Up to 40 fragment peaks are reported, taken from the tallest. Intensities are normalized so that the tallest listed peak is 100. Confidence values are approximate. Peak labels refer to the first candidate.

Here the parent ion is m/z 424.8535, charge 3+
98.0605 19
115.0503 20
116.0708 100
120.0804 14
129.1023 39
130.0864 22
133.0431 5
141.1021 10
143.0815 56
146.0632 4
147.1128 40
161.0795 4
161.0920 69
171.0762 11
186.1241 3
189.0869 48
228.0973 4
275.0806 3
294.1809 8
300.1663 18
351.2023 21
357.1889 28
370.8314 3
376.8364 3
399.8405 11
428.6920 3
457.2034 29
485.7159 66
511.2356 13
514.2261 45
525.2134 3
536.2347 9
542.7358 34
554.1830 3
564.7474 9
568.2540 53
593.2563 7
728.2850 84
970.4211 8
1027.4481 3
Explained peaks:
| m/z | ion |
|---|---|
| 147.1128 | y1 |
| 294.1809 | y2 |
| 351.2023 | y3 |
| 511.2356 | y4 |
| 568.2540 | y5 |
| 728.2850 | y6 |
| 970.4211 | y7 |
| 485.7159 | y7^2 |
| 1027.4481 | y8 |
| 514.2261 | y8^2 |
| 542.7358 | y9^2 |
| 593.2563 | y10^2 |
| 189.0869 | b2 |
| 129.1023 | y1-18 |
| 130.0864 | y1-17 |
| 171.0762 | b2-18 |
| 228.0973 | b3-18 |
| 161.0920 | a2 |
| 115.0503 | internal GG |
| 275.0806 | internal GC(cam)G |
| 300.1663 | internal GK(gg) |
| 357.1889 | internal GGK(gg) |
| 120.0804 | F immonium |
| 133.0431 | C(cam) immonium |
First choice: STGGK(gg)C(cam)GC(cam)GFK (99%)
Modifications: a diglycine remnant of ubiquitin on K5, carbamidomethylation on C6 and carbamidomethylation on C8 | Molecular formula: C50H81N17O18S2 | Calculated monoisotopic mass: 1271.5387 Da | Matched intensity: 71% | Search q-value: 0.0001 | Order not fixed by the main ion series: none

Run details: This sample is of Mus musculus origin. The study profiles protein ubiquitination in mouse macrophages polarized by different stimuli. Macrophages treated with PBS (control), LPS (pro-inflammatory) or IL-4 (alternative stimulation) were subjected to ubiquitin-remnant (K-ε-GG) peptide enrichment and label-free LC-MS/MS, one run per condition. Sample details: material: macrophages; treatment: lipopolysaccharide; extract: K-ε-GG ubiquitin remnant peptide enrichment. Protease used: trypsin. Mass spectrometer Q Exactive, fragmentation HCD.